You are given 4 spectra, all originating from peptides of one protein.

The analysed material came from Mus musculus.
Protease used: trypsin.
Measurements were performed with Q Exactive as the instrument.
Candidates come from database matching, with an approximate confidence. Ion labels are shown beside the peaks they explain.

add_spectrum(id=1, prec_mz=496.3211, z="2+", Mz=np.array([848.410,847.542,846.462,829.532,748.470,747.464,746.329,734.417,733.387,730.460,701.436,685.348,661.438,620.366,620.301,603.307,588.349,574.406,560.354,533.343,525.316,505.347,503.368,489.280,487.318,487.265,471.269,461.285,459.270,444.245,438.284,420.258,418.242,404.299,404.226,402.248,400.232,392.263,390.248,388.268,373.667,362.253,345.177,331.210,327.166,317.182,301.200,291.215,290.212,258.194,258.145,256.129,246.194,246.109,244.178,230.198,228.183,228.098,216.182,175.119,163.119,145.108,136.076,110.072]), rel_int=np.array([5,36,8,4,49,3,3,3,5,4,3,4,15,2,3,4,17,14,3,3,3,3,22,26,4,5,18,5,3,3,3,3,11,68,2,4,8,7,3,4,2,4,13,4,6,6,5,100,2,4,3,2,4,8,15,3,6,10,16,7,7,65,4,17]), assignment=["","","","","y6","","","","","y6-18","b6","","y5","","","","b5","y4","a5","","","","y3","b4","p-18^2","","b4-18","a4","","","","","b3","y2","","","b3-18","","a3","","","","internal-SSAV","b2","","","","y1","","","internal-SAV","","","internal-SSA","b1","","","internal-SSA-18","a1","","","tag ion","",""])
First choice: [iTRAQ4plex]-VSSAVLK[iTRAQ4plex], 99%

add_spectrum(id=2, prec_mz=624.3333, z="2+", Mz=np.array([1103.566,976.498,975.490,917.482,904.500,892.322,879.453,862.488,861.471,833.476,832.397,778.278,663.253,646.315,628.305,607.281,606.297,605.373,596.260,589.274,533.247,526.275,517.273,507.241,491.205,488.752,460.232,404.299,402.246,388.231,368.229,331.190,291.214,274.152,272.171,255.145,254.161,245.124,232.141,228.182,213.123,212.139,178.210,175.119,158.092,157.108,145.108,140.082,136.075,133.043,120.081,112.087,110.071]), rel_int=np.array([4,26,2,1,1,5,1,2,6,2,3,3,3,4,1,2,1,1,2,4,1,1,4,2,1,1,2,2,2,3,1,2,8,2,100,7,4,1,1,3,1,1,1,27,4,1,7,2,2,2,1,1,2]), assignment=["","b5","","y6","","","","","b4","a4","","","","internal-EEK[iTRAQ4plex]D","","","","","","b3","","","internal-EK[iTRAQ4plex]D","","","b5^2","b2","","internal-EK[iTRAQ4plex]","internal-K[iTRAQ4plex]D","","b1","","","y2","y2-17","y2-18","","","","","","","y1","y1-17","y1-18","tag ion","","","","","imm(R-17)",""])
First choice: [iTRAQ4plex]-WEEK[iTRAQ4plex]DPR, 99%

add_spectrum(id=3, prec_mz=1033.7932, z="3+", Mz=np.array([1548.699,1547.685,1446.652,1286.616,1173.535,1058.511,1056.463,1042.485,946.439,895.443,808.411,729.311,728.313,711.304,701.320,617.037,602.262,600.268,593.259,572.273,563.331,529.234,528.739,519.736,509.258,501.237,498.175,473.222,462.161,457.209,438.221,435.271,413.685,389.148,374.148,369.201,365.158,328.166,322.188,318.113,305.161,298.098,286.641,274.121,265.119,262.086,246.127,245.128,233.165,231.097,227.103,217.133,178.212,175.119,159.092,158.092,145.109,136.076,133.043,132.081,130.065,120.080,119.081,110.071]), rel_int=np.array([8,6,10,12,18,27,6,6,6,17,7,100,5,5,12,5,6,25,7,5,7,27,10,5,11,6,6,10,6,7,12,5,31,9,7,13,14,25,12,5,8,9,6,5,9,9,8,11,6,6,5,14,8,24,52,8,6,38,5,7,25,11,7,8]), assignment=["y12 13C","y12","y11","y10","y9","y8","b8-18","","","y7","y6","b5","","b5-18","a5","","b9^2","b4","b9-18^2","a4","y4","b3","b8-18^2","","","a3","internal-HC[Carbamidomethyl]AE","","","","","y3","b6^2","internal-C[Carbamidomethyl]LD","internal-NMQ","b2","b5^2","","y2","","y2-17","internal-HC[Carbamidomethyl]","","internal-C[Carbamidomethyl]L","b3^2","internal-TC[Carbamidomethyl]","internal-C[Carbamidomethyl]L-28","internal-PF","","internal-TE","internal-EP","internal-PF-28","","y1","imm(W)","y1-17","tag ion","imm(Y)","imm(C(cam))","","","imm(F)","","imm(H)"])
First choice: [iTRAQ4plex]-SHC[Carbamidomethyl]AEPFTEYWTC[Carbamidomethyl]LDYSNMQLFR, 99%

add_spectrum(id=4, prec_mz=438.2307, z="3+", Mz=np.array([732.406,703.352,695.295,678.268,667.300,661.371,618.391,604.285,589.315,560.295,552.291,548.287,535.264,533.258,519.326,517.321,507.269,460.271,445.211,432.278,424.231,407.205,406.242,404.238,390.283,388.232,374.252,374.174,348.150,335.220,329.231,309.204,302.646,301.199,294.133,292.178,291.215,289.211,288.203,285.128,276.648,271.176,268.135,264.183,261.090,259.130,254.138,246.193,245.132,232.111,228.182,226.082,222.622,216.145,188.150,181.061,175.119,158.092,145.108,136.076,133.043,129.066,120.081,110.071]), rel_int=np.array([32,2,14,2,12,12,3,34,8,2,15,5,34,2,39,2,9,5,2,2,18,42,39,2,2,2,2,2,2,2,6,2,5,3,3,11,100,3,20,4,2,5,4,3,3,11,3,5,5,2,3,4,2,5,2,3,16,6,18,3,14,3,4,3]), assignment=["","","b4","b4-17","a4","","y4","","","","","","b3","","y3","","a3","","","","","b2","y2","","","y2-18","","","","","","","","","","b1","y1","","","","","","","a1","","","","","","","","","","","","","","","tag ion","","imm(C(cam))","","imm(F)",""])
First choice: [iTRAQ4plex]-FDQC[Carbamidomethyl]VLDK[iTRAQ4plex], 99%

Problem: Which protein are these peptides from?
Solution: NADH dehydrogenase [ubiquinone] 1 alpha subcomplex subunit 8 (Ndufa8, Q9DCJ5).

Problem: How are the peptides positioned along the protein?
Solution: VSSAVLK (20-26), WEEKDPR (48-54), SHCAEPFTEYWTCLDYSNMQLFR (76-98), FDQCVLDK (107-114).

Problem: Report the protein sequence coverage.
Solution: 45 of 172 residues, which is 26%.